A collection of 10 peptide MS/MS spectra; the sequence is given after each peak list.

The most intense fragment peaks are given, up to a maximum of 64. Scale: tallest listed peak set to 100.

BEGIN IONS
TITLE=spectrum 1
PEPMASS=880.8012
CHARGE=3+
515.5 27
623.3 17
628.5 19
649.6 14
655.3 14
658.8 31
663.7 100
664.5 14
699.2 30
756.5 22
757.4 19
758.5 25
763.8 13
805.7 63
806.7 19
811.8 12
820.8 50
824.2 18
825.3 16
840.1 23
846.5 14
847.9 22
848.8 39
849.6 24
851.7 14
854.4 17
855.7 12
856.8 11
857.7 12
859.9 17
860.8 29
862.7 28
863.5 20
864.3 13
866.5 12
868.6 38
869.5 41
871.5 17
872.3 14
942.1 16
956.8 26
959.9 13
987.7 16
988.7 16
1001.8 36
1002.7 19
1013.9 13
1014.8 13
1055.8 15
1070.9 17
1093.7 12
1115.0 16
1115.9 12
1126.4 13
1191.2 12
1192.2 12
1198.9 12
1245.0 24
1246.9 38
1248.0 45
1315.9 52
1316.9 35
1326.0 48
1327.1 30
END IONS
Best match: FPLREELETEAPNINESAVQLIK
Posterior probability: 99%
Annotation: 623.3 (b10++); 658.8 (b11++); 663.7 (y12++); 699.2 (y13++); 758.5 (y7); 763.8 (y14++); 820.8 (b14++); 942.1 (b16++); 1001.8 (y9); 1002.7 (y9 isotope); 1014.8 (b8); 1070.9 (b19++); 1115.0 (y10); 1191.2 (b21++); 1198.9 (y21++); 1245.0 (b10); 1315.9 (b11); 1316.9 (b11 isotope); 1326.0 (y12); 1327.1 (y12 isotope)

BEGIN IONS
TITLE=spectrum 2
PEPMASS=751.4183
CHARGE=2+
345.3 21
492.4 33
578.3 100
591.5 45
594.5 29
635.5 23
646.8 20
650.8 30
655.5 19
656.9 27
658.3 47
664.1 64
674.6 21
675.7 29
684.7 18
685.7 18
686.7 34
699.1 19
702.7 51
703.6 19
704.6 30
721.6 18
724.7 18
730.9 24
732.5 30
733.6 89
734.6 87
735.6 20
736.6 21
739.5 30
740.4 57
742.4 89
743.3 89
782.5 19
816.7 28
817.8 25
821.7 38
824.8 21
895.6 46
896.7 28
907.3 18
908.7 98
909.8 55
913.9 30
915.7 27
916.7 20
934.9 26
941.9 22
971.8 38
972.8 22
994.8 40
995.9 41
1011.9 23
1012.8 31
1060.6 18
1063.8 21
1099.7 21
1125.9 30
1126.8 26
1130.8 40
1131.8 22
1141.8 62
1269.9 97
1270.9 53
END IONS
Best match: ISDSALVAAALLSDR
Posterior probability: 90%
Annotation: 742.4 (parent-H2O++); 816.7 (y8); 915.7 (y9); 916.7 (y9 isotope); 1099.7 (y11)

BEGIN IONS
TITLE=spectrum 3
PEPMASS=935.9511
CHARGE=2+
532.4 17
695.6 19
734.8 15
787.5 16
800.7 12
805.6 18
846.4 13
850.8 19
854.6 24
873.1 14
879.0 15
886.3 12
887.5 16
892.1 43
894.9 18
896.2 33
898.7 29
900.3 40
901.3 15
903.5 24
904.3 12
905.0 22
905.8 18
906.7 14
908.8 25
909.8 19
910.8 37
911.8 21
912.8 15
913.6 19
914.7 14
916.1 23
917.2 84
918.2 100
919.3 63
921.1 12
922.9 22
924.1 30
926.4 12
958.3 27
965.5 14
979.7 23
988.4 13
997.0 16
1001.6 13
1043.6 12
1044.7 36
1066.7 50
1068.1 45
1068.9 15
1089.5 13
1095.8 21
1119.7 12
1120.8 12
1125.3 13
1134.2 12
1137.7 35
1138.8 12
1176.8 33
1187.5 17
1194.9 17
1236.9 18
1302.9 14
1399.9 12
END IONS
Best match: ETQIYVASGQVYGGENR
Posterior probability: 99%
Annotation: 532.4 (y5); 695.6 (y6); 787.5 (b7-H2O); 805.6 (b7); 979.7 (y9); 1066.7 (y10); 1137.7 (y11); 1138.8 (y11 isotope); 1176.8 (b11); 1236.9 (y12); 1399.9 (y13)

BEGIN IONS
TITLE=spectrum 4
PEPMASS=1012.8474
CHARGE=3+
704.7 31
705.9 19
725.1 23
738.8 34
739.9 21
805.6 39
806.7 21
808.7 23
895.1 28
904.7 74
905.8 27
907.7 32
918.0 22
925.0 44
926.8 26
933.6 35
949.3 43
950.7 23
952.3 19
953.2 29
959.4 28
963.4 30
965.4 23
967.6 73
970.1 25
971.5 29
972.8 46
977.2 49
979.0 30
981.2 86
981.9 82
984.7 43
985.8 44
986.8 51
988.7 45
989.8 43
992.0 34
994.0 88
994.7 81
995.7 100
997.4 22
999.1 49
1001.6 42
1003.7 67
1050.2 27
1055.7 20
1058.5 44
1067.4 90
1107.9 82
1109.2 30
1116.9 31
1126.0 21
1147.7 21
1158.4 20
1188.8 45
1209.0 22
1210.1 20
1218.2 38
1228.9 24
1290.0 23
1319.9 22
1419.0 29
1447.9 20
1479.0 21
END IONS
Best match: VEGEQGSAIHVVLQDANTGQVVTTGAEAGAK
Posterior probability: 90%
Annotation: 704.7 (y8); 805.6 (y9); 806.7 (y9 isotope); 808.7 (b16-H2O++); 904.7 (y10); 905.8 (y10 isotope); 918.0 (y28+++); 1003.7 (y11); 1067.4 (b21++); 1107.9 (b11 or b22-H2O++); 1116.9 (b22++); 1158.4 (b23-H2O++); 1188.8 (y13); 1209.0 (b24-H2O++); 1319.9 (b13); 1447.9 (b14)

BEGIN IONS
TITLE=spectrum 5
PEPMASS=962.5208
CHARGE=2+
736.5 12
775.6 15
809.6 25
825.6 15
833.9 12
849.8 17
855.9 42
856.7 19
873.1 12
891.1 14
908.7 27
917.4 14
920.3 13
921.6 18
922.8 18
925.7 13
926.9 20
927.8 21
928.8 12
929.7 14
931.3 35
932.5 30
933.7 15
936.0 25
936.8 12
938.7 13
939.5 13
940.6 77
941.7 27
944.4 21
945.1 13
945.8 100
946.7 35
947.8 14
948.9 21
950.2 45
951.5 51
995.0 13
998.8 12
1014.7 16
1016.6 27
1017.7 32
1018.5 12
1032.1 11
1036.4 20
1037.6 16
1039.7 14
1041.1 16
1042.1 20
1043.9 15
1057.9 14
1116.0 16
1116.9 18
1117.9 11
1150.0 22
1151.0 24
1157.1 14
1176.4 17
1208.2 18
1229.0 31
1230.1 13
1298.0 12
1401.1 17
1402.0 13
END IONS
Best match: VDPLVGDLVAGLQSAEGGVK
Posterior probability: 90%
Annotation: 775.6 (y8); 809.6 (b8); 855.9 (y18++); 908.7 (b9); 945.8 (y10); 946.7 (y10 isotope); 1016.6 (y11); 1116.0 (y12); 1150.0 (b12); 1229.0 (y13); 1230.1 (y13 isotope); 1401.1 (y15); 1402.0 (y15 isotope)

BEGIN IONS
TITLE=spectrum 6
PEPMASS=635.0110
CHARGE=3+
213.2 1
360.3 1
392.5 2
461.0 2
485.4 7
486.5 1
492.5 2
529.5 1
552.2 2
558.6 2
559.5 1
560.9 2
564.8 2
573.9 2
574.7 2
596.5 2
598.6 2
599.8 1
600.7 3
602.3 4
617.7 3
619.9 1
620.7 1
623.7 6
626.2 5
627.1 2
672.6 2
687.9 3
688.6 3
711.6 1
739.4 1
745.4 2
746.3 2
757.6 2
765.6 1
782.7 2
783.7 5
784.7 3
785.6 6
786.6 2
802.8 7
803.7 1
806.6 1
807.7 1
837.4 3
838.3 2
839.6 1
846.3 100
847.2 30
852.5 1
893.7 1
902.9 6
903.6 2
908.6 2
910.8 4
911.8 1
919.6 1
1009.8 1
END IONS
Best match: VLSNDIDLLHPPAELEK
Posterior probability: 99%
Annotation: 461.0 (y8++); 687.9 (y12++); 846.3 (y15++)

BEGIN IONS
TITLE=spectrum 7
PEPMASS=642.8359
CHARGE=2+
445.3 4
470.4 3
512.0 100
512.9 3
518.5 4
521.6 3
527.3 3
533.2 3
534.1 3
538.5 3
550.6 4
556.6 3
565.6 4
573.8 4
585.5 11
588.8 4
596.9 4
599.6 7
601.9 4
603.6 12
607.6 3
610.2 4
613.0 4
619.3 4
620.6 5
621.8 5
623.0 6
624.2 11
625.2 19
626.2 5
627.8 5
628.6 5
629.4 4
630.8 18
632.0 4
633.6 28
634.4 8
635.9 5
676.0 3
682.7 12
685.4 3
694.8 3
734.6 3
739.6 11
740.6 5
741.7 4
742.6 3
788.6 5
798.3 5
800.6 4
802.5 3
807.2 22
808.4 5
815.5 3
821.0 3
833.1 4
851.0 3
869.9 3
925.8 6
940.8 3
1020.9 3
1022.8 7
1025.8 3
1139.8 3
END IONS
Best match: DFPWGPDPLLK
Posterior probability: 99%
Annotation: 512.0 (y9++); 518.5 (a4); 585.5 (b5-H2O or y5); 603.6 (b5); 682.7 (y6); 739.6 (y7); 740.6 (y7 isotope); 815.5 (b7); 925.8 (y8); 1022.8 (y9); 1025.8 (b9)

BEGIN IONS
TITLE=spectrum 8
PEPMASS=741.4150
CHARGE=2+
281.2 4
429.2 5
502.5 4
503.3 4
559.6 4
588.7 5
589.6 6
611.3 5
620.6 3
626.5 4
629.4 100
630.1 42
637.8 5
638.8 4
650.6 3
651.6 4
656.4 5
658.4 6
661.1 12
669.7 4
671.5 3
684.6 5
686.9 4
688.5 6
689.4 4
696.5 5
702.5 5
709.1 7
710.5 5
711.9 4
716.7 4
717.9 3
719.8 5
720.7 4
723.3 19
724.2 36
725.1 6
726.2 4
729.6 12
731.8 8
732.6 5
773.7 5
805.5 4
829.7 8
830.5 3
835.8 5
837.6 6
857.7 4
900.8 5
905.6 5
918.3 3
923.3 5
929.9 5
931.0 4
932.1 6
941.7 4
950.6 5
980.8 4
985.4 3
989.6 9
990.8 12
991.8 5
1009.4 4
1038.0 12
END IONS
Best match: (pyro)-QIPGSSGVTLGELLK
Posterior probability: 90%
Annotation: 502.5 (y4); 629.4 (y13++)

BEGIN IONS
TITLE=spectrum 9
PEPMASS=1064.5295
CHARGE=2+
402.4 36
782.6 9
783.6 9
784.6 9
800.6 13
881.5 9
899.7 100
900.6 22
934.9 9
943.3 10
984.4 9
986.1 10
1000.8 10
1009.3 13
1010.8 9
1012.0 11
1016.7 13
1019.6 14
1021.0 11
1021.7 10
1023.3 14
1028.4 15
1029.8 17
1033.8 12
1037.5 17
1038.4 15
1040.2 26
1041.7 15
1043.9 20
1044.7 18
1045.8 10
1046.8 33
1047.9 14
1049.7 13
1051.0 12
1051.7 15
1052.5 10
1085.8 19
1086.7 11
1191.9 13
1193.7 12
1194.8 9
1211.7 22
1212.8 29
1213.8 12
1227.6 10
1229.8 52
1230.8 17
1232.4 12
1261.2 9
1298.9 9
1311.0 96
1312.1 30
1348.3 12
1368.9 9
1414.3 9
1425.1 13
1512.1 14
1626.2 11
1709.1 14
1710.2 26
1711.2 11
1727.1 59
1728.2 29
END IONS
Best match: GTTGWNSNPQWPTSLVPASK
Posterior probability: 90%
Annotation: 402.4 (y4); 800.6 (b8-H2O); 899.7 (y9); 900.6 (y9 isotope); 1043.9 (b10); 1085.8 (y10); 1086.7 (y10 isotope); 1211.7 (b11-H2O); 1212.8 (b11-NH3); 1229.8 (b11); 1230.8 (b11 isotope); 1311.0 (y12); 1312.1 (y12 isotope); 1425.1 (y13); 1512.1 (y14); 1626.2 (y15); 1709.1 (b16-H2O); 1710.2 (b16-NH3); 1711.2 (b16-NH3 isotope); 1727.1 (b16); 1728.2 (b16 isotope)

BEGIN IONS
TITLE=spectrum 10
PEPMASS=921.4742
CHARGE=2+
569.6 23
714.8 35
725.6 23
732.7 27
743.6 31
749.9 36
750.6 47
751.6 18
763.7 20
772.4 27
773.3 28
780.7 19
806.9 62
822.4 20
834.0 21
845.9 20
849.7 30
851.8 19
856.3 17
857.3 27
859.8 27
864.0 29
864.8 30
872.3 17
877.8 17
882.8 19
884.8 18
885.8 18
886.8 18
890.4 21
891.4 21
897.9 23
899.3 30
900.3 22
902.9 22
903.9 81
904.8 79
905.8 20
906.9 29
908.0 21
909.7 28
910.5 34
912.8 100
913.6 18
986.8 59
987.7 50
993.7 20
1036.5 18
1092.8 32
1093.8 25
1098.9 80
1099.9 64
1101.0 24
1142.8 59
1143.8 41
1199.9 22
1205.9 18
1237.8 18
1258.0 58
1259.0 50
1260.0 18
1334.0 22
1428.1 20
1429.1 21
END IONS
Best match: DDIAGIDGVHVLQFASGK
Posterior probability: 99%
Annotation: 714.8 (y14++); 750.6 (y7); 751.6 (y7 isotope); 806.9 (y16++); 849.7 (y8); 912.8 (parent-H2O++); 986.8 (y9); 993.7 (b10); 1092.8 (b11); 1093.8 (b11 isotope); 1142.8 (y11); 1143.8 (y11 isotope); 1205.9 (b12); 1258.0 (y12); 1259.0 (y12 isotope); 1334.0 (b13); 1428.1 (y14); 1429.1 (y14 isotope)

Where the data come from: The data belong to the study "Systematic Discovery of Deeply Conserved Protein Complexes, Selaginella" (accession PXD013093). The analysed material came from Selaginella moellendorffii. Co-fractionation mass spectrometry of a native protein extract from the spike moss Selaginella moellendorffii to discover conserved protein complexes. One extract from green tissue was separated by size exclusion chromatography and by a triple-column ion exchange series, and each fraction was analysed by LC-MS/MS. Digested with trypsin. The mass spectrometer used for acquisition was Orbitrap Fusion Lumos. Fragment tolerance: 0.5 m/z.